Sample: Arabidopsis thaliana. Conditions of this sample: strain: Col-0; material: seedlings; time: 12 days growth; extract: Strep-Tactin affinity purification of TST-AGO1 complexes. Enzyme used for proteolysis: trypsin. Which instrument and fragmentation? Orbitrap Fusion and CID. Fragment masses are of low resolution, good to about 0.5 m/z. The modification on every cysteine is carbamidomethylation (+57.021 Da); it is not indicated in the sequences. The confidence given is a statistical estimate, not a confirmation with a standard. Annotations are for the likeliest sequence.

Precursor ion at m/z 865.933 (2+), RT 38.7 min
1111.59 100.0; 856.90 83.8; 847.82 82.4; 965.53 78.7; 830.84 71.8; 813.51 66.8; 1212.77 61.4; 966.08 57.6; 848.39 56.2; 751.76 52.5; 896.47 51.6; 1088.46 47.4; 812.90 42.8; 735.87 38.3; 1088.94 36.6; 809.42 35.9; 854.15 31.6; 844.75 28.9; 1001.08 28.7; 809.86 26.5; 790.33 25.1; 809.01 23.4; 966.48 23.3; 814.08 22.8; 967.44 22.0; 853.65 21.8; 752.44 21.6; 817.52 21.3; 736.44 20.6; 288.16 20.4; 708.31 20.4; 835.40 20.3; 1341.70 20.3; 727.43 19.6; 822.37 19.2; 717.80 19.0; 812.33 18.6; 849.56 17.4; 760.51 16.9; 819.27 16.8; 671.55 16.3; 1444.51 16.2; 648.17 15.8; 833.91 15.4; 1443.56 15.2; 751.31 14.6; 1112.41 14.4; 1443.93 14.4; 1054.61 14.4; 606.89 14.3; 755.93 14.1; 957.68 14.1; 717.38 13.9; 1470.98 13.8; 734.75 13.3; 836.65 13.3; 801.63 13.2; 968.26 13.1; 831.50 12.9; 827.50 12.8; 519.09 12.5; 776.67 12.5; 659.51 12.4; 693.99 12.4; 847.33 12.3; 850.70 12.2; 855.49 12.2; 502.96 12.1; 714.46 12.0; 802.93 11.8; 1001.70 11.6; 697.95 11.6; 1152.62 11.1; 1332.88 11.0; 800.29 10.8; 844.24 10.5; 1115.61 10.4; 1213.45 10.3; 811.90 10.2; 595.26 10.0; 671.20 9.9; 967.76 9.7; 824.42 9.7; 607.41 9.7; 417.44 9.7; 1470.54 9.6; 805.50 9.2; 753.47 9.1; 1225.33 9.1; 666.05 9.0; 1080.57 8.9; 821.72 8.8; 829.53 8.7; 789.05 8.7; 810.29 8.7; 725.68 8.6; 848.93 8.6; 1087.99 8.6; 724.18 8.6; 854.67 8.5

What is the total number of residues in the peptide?
Its length is 15 residues.

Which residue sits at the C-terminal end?
Arginine [R].

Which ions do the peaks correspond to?
288.16,y2
519.09,b4
606.89,y11^2+
671.55,y12^2+
708.31,y5
735.87,y13^2+
809.42,y6
835.40,b8
856.90,parent-H2O^2+
896.47,y7
1054.61,y9
1111.59,y10
1112.41,y10 isotope
1212.77,y11
1341.70,y12
1443.56,b13
1470.54,y13

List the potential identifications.
IFEETGSASTYKEIR
Reliability: confident, 99%
Runners-up: n/a

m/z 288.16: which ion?
For m/z 288.16, the assignment is y2: the last 2 residues (IR), charge 1+.

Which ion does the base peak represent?
The ion y10 accounts for m/z 1111.59: the last 10 residues (GSASTYKEIR), charge 1+.

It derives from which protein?
Mitochondrial import inner membrane translocase subunit TIM44-2 (TIM44-2, Q5XF06), residues 304 to 318 (shared; other genes: 3).

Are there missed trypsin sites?
1, after K12.